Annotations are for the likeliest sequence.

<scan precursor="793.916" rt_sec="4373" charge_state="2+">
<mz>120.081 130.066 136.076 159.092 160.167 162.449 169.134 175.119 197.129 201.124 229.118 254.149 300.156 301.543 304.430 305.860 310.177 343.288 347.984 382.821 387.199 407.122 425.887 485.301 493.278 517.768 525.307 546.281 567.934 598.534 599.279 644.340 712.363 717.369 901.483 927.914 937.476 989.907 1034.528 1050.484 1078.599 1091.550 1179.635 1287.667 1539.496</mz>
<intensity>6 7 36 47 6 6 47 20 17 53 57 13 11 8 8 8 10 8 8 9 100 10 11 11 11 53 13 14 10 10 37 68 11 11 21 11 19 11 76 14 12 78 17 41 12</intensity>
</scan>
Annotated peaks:
- y1+ +R, 175.119
- y3+ +PD, 387.199
- y5+ +PD, 599.279
- y6+ +L, 712.363
- y8+ +PQ, 937.476
- y9+ +P, 1034.528
- y9++, 517.768
- y10+ +G, 1091.550
- y10++, 546.281
- y12+ +PV, 1287.667
- y12++, 644.340
- b2+ +DL, 229.118
- b3+ +A, 300.156
- a2+, 201.124
- PV-CO internal, 169.134
- PV internal, 197.129
- PVG internal, 254.149
Proposed peptide: DLAPVGPPQLPDPDR [99%]
Mods: none | Chemical formula: C70H111N19O23 | Cleavages seen: 9 of 14 | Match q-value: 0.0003 | From protein: Putative baseplate assembly protein (THSYN_15375, A0A2K8U9C3)

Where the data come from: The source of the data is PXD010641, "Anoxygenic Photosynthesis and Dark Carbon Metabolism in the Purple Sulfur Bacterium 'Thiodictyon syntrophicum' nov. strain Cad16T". The material is from Candidatus Thiodictyon syntrophicum str. Cad16. Recorded for this sample: strain: Cad16T; genome: GCA_002813775.1; material: cells from in situ dialysis bag culture; medium: autotrophic Pfennig's medium II; setting: Lake Cadagno chemocline, in situ. Digestion protease: trypsin. Note that the data were acquired on Q Exactive with HCD fragmentation.